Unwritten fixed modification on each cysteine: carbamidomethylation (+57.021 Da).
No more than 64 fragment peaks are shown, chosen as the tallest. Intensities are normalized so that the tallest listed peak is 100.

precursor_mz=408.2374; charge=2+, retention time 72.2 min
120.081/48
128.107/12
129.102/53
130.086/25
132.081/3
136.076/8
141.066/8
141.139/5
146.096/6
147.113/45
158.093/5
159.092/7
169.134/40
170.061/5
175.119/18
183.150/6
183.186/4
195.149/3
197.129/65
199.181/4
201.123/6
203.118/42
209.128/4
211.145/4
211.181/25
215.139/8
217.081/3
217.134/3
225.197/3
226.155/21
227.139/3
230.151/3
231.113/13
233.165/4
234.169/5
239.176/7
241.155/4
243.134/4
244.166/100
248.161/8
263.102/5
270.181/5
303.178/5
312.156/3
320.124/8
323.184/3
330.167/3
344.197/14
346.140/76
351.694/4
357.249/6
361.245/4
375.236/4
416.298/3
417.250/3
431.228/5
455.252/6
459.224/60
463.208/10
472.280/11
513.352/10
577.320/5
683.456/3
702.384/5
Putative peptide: no confident match

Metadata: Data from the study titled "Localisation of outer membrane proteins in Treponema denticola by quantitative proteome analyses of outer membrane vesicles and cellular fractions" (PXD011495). Sample species: Treponema denticola ATCC 35405. Sample details: strain: ATCC 35405. Proteolysis was carried out with trypsin. Instrument: Q Exactive; fragmentation: HCD.